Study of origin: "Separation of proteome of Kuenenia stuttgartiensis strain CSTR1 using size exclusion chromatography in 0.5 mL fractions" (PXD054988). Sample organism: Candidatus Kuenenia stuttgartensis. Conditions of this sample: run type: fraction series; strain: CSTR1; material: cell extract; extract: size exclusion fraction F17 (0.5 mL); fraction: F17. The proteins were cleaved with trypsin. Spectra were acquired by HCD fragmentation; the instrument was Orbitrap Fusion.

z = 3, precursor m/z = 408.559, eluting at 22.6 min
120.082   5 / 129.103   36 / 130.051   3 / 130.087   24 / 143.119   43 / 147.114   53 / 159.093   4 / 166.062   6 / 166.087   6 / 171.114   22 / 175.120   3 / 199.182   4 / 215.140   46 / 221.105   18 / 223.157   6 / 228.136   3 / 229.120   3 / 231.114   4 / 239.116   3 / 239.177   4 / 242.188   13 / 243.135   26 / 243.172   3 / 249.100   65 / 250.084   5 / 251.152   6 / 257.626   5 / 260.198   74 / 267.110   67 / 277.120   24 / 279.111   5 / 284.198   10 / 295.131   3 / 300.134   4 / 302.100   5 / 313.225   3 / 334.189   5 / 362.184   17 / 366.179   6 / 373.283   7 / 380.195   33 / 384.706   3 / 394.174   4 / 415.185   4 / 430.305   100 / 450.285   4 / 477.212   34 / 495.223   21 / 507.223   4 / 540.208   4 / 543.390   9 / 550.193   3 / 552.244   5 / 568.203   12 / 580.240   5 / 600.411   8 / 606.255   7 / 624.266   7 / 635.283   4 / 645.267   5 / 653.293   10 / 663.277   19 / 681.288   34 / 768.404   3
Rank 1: EHIDEGLGILK - 99%
Modified residues: none
Calculated monoisotopic mass: 1222.6558 Da
Protein: Acetylornithine aminotransferase (argD, Q1PX83)
Residues: 377-387
Protein's organism: Kuenenia stuttgartiensis
Precursor neutral mass: 1222.655 Da
Ions assigned:
y1-H2O 129.103
y1-NH3 130.087
internal GL-CO 143.119
y1 147.114
internal GL 171.114
internal HI-CO 223.157
internal GLG 228.136
internal ID 229.120
a2 239.116
y2-H2O 242.188
y2-NH3 243.172
b2-H2O 249.100
internal HI 251.152
y2 260.198
b2 267.110
internal LGI 284.198
internal DEG 302.100
b3-H2O 362.184
internal HID 366.179
y3 373.283
b3 380.195
internal IDEG 415.185
y4 430.305
b4-H2O 477.212
b4 495.223
y5 543.390
y6 600.411
b5-H2O 606.255
b5 624.266
a6 653.293
b6-H2O 663.277
b6 681.288